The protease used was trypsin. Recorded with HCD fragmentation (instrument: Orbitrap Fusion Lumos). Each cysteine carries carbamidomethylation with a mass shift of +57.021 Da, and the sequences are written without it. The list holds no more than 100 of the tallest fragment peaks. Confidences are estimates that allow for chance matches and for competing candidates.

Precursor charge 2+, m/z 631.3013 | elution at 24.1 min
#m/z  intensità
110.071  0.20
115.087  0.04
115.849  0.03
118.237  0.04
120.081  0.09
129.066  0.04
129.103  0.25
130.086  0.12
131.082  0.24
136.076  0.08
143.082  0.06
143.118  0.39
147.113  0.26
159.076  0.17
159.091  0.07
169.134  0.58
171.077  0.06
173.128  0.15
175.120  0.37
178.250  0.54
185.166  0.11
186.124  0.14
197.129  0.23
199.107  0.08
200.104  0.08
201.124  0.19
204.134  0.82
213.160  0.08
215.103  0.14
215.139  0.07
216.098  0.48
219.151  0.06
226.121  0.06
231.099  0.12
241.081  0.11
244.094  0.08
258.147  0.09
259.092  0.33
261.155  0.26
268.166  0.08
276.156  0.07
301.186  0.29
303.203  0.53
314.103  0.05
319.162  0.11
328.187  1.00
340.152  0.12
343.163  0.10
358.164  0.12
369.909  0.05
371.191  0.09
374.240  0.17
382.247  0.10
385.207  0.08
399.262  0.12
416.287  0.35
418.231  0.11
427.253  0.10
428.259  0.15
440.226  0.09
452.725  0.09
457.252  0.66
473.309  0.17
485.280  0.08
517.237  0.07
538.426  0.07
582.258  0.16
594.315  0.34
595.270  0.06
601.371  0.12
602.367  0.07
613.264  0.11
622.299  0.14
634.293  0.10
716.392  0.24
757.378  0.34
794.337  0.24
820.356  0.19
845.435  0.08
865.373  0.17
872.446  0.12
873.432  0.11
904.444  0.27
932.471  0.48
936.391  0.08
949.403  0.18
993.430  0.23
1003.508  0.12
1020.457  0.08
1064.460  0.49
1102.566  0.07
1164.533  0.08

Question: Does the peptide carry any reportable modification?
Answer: No modification to report.

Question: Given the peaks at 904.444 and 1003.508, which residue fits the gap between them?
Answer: That is a gap of 99.064, so it matches valine (V) (residue mass 99.068).

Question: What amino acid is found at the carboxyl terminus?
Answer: Arginine, i.e. R.

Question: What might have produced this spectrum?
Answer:
1. EEVFYHPANR - 0.99

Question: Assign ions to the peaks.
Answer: 175.12 (y1+), 457.25 (y4+), 594.32 (y5+), 757.38 (y6+), 904.44 (y7+), 452.73 (y7++), 1003.51 (y8+), 259.09 (b2+), 358.16 (b3+), 440.23 (y4-NH3+), 241.08 (b2-H2O+), 340.15 (b3-H2O+), 231.10 (a2+), 622.30 (prec-H2O++), 110.07 (Imm-H), 120.08 (Imm-F), 136.08 (Imm-Y)
Likely also present: SAGISEDQVINK/2 at m/z 630.83, with 147.11 (y1+), 159.08 (b2+), 216.10 (b3+), 261.16 (y2+), 374.24 (y3+), 473.31 (y4+), 601.37 (y5+), 716.39 (y6+), 845.44 (y7+), 932.47 (y8+)